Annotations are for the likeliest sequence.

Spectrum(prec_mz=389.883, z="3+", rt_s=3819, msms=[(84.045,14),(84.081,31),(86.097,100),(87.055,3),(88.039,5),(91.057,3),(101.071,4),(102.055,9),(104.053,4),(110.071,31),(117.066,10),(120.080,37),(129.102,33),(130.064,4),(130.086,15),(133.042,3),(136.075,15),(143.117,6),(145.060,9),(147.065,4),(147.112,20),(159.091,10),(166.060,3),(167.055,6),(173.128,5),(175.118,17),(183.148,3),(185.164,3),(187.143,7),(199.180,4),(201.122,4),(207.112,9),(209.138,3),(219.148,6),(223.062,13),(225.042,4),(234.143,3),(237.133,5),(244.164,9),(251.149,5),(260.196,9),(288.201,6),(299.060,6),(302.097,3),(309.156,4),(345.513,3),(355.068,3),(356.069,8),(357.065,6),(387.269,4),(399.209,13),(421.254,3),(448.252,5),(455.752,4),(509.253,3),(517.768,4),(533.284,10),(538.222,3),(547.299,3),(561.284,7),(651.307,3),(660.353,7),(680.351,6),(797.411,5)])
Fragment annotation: immonium E-H2O (84.05), immonium K-NH3 (84.08), immonium L/I (86.10), immonium D (88.04), immonium E (102.06), immonium H (110.07), a2 (117.07), y1-H2O (129.10), y1-NH3 (130.09), b2 (145.06), y1 (147.11), y2 (260.20), int GDE (302.10), y7(2+) (399.21), int GLIH (421.25), y8(2+) (455.75), y5 (561.28), y6 (660.35), y7 (797.41)
Peptide call: SGLIHVGDELK
Estimated confidence: secure, 99%
Mods: none | Elemental formula: C51H86N14O17 | Calculated monoisotopic mass: 1166.6295 Da | Bonds covered: 7 of 10 | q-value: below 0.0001 | Source protein: MAGUK p55 scaffold protein 7a (MPP7, A0A671YN75)

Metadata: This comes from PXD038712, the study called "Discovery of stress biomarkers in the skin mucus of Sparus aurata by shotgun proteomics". This one is from Sparus aurata. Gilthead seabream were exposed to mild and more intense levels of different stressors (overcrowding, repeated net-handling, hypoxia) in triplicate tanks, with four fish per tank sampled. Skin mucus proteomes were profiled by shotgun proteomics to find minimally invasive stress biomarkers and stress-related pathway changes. Digestion enzyme: trypsin. MS used: Q Exactive.